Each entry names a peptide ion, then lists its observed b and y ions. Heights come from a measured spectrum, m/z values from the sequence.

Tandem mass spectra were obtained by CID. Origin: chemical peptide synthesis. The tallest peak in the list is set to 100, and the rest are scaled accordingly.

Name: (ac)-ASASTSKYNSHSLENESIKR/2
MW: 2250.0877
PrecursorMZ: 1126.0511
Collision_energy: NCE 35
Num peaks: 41
359.156 4 b4
416.298 4 y3
503.330 30 y4
547.236 1 b6
606.820 1 y10++
632.373 15 y5
650.336 2 y11++
707.358 3 y12++
746.416 54 y6
788.889 7 y13++
810.368 10 b15++
838.394 22 b8
852.937 21 y14++
875.458 39 y7
896.453 33 y15++
918.406 2 b17++
946.977 27 y16++
952.437 22 b9
988.542 41 y8
990.493 37 y17++
1026.011 8 y18++
1038.995 8 b19++
1039.469 16 b10
1069.527 29 y19++
1075.574 95 y9
1176.528 37 b11
1212.633 65 y10
1263.560 14 b12
1299.665 72 y11
1376.644 20 b13
1413.708 77 y12
1505.687 24 b14
1576.771 100 y13
1619.730 9 b15
1704.866 14 y14
1748.772 17 b16
1791.898 11 y15
1835.804 4 b17
1892.946 5 y16
1948.888 6 b18
1979.978 2 y17

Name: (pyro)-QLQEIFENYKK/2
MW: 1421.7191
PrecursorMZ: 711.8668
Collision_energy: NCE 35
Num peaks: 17
225.123 4 b2
275.208 2 y2
353.182 37 b3
438.271 5 y3
482.225 61 b4
535.779 5 y8++
552.314 17 y4
595.309 19 b5
599.809 4 y9++
638.814 1 b10++
681.357 23 y5
742.377 5 b6
828.425 100 y6
871.420 2 b7
941.509 30 y7
1070.552 15 y8
1148.526 8 b9

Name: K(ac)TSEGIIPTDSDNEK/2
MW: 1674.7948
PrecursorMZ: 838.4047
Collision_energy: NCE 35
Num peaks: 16
272.160 1 b2
488.235 3 b4
592.257 4 y5
658.341 7 b6
659.312 1 y12++
707.284 2 y6
753.352 22 y14++
771.425 33 b7
905.385 100 y8
969.525 1 b9
1018.469 26 y9
1084.552 2 b10
1131.553 2 y10
1188.574 9 y11
1317.617 2 y12
1404.649 6 y13

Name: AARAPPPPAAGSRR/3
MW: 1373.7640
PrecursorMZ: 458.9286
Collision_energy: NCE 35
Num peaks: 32
166.114 2 y2++
175.119 16 y1
185.614 1 b4++
234.140 53 b5++
238.140 2 y4++
273.659 8 y5++
282.666 100 b6++
299.183 17 b3
309.178 2 y6++
331.220 57 y2
357.704 9 y7++
370.220 65 b4
379.719 25 b8++
406.230 23 y8++
415.238 19 b9++
418.252 4 y3
450.756 10 b10++
467.272 27 b5
475.274 14 y4
479.267 8 b11++
503.283 47 y10++
538.802 28 y11++
546.311 16 y5
564.325 10 b6
600.833 40 b13++
616.852 1 y12++
617.348 15 y6
661.378 3 b7
714.401 38 y7
811.453 11 y8
829.468 3 b9
908.506 1 y9

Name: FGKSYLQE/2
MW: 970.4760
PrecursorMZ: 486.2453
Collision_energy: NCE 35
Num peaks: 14
148.060 21 y1
205.097 4 b2
276.119 21 y2
333.192 18 b3
348.689 6 b6++
389.203 15 y3
412.719 82 b7++
420.224 18 b4
552.266 3 y4
583.287 15 b5
639.298 7 y5
696.372 71 b6
767.393 9 y6
824.430 100 b7

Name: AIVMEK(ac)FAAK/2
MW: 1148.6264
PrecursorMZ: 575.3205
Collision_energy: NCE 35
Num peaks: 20
185.128 15 b2
218.150 15 y2
284.197 27 b3
289.187 10 y3
415.237 9 b4
431.231 3 b7++
433.726 6 y7++
436.255 18 y4
483.260 100 y8++
502.268 3 b9++
539.802 13 y9++
544.280 16 b5
606.361 23 y5
714.385 16 b6
735.404 43 y6
861.454 14 b7
866.444 84 y7
932.491 39 b8
965.512 67 y8
1003.528 34 b9

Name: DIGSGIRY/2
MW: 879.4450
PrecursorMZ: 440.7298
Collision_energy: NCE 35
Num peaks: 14
182.081 6 y1
229.118 31 b2
286.140 4 b3
338.182 6 y2
350.193 2 b7++
373.172 8 b4
383.216 1 y7++
430.193 2 b5
451.266 3 y3
508.288 14 y4
543.277 5 b6
595.320 7 y5
652.341 100 y6
699.378 8 b7

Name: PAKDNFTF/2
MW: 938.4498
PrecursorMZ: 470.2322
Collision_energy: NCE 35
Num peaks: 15
166.086 52 y1
169.097 12 b2
267.134 58 y2
297.192 9 b3
337.169 3 b6++
387.693 100 b7++
412.219 24 b4
414.202 6 y3
421.706 3 y7++
526.262 12 b5
528.245 6 y4
673.330 61 b6
771.367 39 y6
774.378 73 b7
842.404 24 y7

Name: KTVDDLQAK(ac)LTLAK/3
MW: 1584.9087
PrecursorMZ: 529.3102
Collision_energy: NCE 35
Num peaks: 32
218.150 21 y2
230.150 1 b2
273.186 1 y5++
329.218 4 b3
331.234 42 y3
336.682 8 b6++
358.239 16 y6++
393.758 47 y7++
400.711 54 b7++
432.282 68 y4
436.230 22 b8++
444.245 8 b4
457.787 44 y8++
514.329 22 y9++
521.282 60 b9++
545.366 69 y5
559.272 29 b5
571.843 3 y10++
577.824 52 b10++
628.348 39 b11++
629.356 7 y11++
672.356 68 b6
678.890 3 y12++
684.890 37 b12++
715.471 44 y6
720.409 85 b13++
729.414 15 y13++
786.508 100 y7
800.415 30 b7
871.452 9 b8
914.567 8 y8
1041.557 4 b9

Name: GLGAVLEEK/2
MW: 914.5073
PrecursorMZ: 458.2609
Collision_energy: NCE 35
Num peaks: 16
147.113 1 y1
171.113 23 b2
228.134 6 b3
276.155 5 y2
299.171 17 b4
373.208 6 y7++
398.240 24 b5
405.198 14 y3
429.750 2 y8++
511.324 12 b6
518.282 37 y4
617.350 39 y5
640.366 4 b7
688.388 7 y6
745.409 100 y7
769.409 3 b8

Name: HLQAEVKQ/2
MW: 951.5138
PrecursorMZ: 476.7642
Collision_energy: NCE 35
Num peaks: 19
147.076 29 y1
225.627 1 b4++
251.150 52 b2
252.145 6 y4++
275.171 17 y2
290.148 3 b5++
339.682 3 b6++
374.240 49 y3
379.209 9 b3
403.730 60 b7++
408.235 6 y7++
450.246 12 b4
503.282 5 y4
574.320 13 y5
579.289 79 b5
678.357 100 b6
702.378 40 y6
806.452 81 b7
815.462 12 y7

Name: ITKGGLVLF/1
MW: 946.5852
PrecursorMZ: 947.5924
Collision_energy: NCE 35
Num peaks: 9
400.255 2 b4
457.277 5 b5
548.344 2 y5
570.361 23 b6
605.366 2 y6
669.429 75 b7
733.461 22 y7
782.513 100 b8
834.508 3 y8

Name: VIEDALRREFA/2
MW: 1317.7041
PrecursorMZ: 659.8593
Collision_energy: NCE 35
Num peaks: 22
213.160 4 b2
237.123 2 y2
342.202 2 b3
396.230 24 y6++
399.229 2 b7++
431.748 100 y7++
457.229 2 b4
477.280 14 b8++
489.262 47 y8++
522.267 12 y4
528.266 38 b5
541.801 56 b9++
553.783 9 y9++
610.325 10 y10++
615.336 20 b10++
641.350 13 b6
678.368 2 y5
791.452 2 y6
797.452 8 b7
862.489 3 y7
977.516 2 y8
1106.559 2 y9

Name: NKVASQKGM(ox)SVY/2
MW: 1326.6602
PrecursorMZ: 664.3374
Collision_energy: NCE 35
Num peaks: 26
243.145 15 b2
281.150 2 y2
314.674 5 b6++
342.214 28 b3
368.182 2 y3
413.251 30 b4
414.700 5 y7++
480.750 5 b9++
493.734 2 y9++
500.283 8 b5
515.217 6 y4
524.266 15 b10++
543.268 4 y10++
572.238 4 y5
573.800 100 b11++
607.316 12 y11++
628.341 17 b6
700.333 10 y6
756.436 17 b7
813.458 3 b8
828.392 5 y7
915.424 31 y8
960.493 7 b9
986.461 64 y9
1085.530 42 y10
1146.594 1 b11